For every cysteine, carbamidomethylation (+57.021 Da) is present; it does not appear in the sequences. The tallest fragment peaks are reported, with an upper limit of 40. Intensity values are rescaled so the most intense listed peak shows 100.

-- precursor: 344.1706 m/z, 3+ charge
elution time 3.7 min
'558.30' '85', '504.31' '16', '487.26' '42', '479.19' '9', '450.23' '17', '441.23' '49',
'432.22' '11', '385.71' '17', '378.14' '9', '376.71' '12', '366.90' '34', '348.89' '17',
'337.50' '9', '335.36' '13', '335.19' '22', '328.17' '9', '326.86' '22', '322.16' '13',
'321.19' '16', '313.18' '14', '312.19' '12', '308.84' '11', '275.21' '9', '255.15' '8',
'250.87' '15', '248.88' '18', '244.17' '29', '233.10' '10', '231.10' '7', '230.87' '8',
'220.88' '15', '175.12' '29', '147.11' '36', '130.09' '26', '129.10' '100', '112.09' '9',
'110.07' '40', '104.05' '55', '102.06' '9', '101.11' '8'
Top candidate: MEEHTQKK (prob. 99%)
Chemical formula: C42H71N13O15S; Monoisotopic mass: 1029.4913 Da; Mass error: -1.3 ppm; Intensity explained: 49%; Protein: Serine/threonine-protein kinase 10 (STK10, O94804); Position in protein: 684-691; Precursor neutral mass: 1029.490 Da; Order not shown by the fragments: T5-Q6
Identified fragments: 101.11 is immonium K, 102.06 is immonium E, 104.05 is immonium M, 110.07 is immonium H, 129.10 is y1-H2O, 130.09 is y1-NH3, 147.11 is y1, 233.10 is a2, 275.21 is y2, 312.19 is y5-H2O++, 321.19 is y5++, 376.71 is y6-H2O++, 385.71 is y6++, 441.23 is y7-H2O++, 450.23 is y7++, 504.31 is y4

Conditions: Taxon: Homo sapiens. Sample conditions: material: cell line; strain: DOV13. Cleaved with trypsin. Fragmentation was done with HCD.